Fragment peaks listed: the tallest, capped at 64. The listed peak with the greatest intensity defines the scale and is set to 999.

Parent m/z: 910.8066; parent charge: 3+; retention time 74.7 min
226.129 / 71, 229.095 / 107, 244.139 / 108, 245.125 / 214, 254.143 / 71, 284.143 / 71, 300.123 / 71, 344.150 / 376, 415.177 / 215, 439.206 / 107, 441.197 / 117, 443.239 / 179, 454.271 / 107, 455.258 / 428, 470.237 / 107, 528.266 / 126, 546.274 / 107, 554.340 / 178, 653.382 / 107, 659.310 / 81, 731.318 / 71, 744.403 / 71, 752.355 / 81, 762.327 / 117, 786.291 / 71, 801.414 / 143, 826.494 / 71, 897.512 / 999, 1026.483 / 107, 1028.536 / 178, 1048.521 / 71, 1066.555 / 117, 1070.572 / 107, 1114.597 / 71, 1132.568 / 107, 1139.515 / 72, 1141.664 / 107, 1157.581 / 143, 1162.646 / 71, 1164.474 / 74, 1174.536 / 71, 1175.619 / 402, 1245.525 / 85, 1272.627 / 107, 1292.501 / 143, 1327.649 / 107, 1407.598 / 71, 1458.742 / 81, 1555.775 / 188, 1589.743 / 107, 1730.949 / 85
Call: SFGTTISPWVVPMDALMPFVVPNPK
Chance of being right: 90%
Close rivals: n/a
Monoisotopic mass: 2729.3961 Da
Precursor mass error: +0.7 ppm
Intensity explained: 42%
Cleavages seen: 8 of 24
Protein: Fumarylacetoacetase (Fah, P35505)
Location: 254-278
Organism: Mus musculus
Residues the ladder does not order: S1-V11, M13-A15, P18-F19, P22-K25
Fragment assignments:
226.129 / 71 ?, 229.095 / 107 ?, 244.139 / 108 ?, 245.125 / 214 ?, 254.143 / 71 ?, 284.143 / 71 ?, 300.123 / 71 ?, 344.150 / 376 ?, 415.177 / 215 ?, 439.206 / 107 ?, 441.197 / 117 ?, 443.239 / 179 ?, 454.271 / 107 ?, 455.258 / 428 y(4)+, 470.237 / 107 internal SPWV, 528.266 / 126 ?, 546.274 / 107 ?, 554.340 / 178 y(5)+, 653.382 / 107 y(6)+, 659.310 / 81 ?, 731.318 / 71 ?, 744.403 / 71 ?, 752.355 / 81 ?, 762.327 / 117 ?, 786.291 / 71 ?, 801.414 / 143 ?, 826.494 / 71 ?, 897.512 / 999 y(8)+, 1026.483 / 107 ?, 1028.536 / 178 y(9)+, 1048.521 / 71 ?, 1066.555 / 117 ?, 1070.572 / 107 ?, 1114.597 / 71 ?, 1132.568 / 107 ?, 1139.515 / 72 ?, 1141.664 / 107 y(10)+, 1157.581 / 143 b(11)-H2O+, 1162.646 / 71 ?, 1164.474 / 74 ?, 1174.536 / 71 ?, 1175.619 / 402 b(11)+, 1245.525 / 85 ?, 1272.627 / 107 ?, 1292.501 / 143 ?, 1327.649 / 107 ?, 1407.598 / 71 ?, 1458.742 / 81 y(13)+, 1555.775 / 188 y(14)+, 1589.743 / 107 b(15)+, 1730.949 / 85 ?

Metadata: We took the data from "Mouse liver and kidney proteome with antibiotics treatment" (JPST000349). Source organism: Mus musculus. Liver and kidney membrane fractions (crude and plasma membrane), digested and analysed on a TripleTOF 5600 in information-dependent acquisition mode. Digestion protease: trypsin. The instrument in this experiment was TripleTOF 5600.